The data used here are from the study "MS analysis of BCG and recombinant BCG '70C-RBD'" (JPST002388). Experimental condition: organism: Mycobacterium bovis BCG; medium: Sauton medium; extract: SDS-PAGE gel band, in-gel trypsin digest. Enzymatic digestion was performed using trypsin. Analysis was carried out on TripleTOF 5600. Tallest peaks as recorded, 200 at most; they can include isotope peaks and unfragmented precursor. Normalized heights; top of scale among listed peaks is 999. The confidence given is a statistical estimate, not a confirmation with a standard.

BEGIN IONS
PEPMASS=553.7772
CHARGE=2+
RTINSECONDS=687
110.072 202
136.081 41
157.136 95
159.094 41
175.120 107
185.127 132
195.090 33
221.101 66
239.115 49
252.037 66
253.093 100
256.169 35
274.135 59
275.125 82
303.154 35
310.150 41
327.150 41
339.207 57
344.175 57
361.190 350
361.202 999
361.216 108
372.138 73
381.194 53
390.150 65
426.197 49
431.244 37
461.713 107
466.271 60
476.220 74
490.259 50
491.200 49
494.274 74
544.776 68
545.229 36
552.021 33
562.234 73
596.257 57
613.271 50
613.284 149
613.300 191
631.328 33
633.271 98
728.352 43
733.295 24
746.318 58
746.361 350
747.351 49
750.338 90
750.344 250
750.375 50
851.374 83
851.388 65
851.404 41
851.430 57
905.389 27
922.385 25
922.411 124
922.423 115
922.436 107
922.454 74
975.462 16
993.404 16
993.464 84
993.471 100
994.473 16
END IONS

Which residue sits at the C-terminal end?
Arginine, i.e. R.

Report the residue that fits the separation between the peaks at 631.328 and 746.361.
The two peaks differ by 115.033; this matches aspartate (D), residue mass 115.027.

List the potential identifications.
IAATHHDWR (99%)

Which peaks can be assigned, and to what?
H immonium 110.072; a2 157.136; W immonium 159.094; y1 175.120; b2 185.127; int TH-H2O 221.101; int TH 239.115; int HD 253.093; b3 256.169; int HH 275.125; int ATH 310.150; b4-H2O 339.207; y2-NH3 344.175; y2 361.202; int AATH 381.194; int HHD 390.150; y6(2+) 426.197; y7(2+) 461.713; a5 466.271; y3 476.220; int THHD 491.200; b5 494.274; precursor-H2O(2+) 544.776; y4-NH3 596.257; y4 613.284; b6-H2O 613.300; b6 631.328; b7-H2O 728.352; y5-NH3 733.295; b7 746.361; y5 750.344; y6 851.388; y7-NH3 905.389; y7 922.423; y8-H2O 975.462; y8 993.464; y8 isotope 994.473

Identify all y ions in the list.
y1, y2, y3, y4, y5, y6, y7 and y8.

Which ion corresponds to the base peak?
m/z 361.202 is assigned as y2, that is, the last 2 residues (WR), charge 1+.